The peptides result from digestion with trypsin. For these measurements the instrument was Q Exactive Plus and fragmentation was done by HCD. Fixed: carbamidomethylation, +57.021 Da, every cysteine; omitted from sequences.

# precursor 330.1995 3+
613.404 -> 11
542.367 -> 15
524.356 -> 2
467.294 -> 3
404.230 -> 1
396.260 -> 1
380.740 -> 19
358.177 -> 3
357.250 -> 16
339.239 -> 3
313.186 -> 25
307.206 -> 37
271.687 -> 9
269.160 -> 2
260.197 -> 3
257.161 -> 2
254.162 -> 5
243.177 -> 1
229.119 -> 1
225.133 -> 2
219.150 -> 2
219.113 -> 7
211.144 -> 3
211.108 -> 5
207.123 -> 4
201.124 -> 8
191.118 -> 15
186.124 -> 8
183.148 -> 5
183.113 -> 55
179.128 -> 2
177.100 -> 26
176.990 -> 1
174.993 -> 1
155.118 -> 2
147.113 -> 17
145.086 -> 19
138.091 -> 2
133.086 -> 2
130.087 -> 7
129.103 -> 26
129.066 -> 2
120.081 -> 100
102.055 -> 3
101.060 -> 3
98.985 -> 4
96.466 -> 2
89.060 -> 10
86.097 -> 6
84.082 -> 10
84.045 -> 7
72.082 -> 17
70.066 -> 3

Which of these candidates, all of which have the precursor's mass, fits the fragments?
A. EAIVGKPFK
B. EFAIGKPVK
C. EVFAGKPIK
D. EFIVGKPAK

C fits best.

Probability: 99%
Peak labels: Imm-F = 120.081, y6²⁺ = 307.206, y1-H2O = 129.103, y7²⁺ = 380.740, y1 = 147.113, Imm-V = 72.082, y3 = 357.250, internal FA-CO = 191.118, y5 = 542.367, y6 = 613.404, Imm-K-NH3 = 84.082, y5²⁺ = 271.687, a2 = 201.124, internal GK = 186.124, Imm-E-H2O = 84.045, internal FA = 219.113, y1-NH3 = 130.087, Imm-L/I = 86.097, b2-H2O = 211.108, internal PI-CO = 183.148, y7³⁺ = 254.162, a1 = 102.055, b3-H2O = 358.177, internal PI = 211.144, y2 = 260.197, Imm-P = 70.066, y3-H2O = 339.239, y3²⁺ = 179.128, internal AG = 129.066, internal AGK = 257.161, b2 = 229.119, internal GKPI = 396.260, y4²⁺ = 243.177, internal FAGK = 404.230